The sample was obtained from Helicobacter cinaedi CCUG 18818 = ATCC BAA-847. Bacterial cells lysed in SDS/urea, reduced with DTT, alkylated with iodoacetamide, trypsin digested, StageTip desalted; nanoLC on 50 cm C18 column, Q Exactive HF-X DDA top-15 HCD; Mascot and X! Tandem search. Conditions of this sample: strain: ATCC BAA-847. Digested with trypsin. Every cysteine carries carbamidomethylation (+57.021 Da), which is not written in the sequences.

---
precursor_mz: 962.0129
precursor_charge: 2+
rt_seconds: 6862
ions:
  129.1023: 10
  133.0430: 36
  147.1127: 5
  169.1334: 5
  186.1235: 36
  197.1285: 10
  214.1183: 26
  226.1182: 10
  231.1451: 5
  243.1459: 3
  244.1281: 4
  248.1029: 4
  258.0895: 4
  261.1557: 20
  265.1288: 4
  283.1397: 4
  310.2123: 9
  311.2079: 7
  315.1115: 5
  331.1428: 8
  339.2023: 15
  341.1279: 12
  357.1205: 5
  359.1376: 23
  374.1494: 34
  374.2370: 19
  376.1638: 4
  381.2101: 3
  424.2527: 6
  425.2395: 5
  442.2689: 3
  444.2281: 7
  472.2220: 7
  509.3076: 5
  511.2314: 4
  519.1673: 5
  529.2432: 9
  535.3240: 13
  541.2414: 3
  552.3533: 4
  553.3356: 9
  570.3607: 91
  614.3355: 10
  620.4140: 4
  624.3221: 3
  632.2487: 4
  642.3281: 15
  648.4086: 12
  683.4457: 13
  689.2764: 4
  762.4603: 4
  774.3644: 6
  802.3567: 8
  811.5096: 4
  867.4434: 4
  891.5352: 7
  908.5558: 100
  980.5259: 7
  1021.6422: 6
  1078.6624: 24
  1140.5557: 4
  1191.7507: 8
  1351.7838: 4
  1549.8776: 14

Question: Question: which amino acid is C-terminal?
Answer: K, that is, lysine.

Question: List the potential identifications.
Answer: NVCPTCLGLPGALPVLNK
Confidence in the match: 99%

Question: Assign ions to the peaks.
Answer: y1+ (147.11), y2+ (261.16), y3+ (374.24), y5+ (570.36), y6+ (683.45), y8+ (811.51), y9+ (908.56), y10+ (1021.64), y11+ (1078.66), y12+ (1191.75), y13+ (1351.78), y15+ (1549.88), b2+ (214.12), b3+ (374.15), y1-H2O+ (129.10), y2-H2O+ (243.15), y2-NH3+ (244.13), y5-NH3+ (553.34), y9-NH3+ (891.54), b3-NH3+ (357.12), a2+ (186.12), int(PV-CO) (169.13), int(PV) (197.13), int(PGA) (226.12), int(CP) (258.09), int(LPV) (310.21), int(CLG) (331.14), int(LPGA) (339.20), int(CPT-H2O) (341.13), int(CPT) (359.14), int(PVLN) (424.25), int(CLGL) (444.23), int(PTCL) (472.22), int(CPTC) (519.17), int(PTCLG) (529.24), int(PGALPV) (535.32), int(PTCLGL) (642.33), immonium C(cam) (133.04)

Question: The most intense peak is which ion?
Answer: The signal at m/z 908.5558 corresponds to y9+, namely the last 9 residues (PGALPVLNK), charge 1+.

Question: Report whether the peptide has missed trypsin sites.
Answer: It has none.

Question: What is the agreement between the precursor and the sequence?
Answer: A theoretical m/z of 962.0132 puts the error at -0.3 ppm.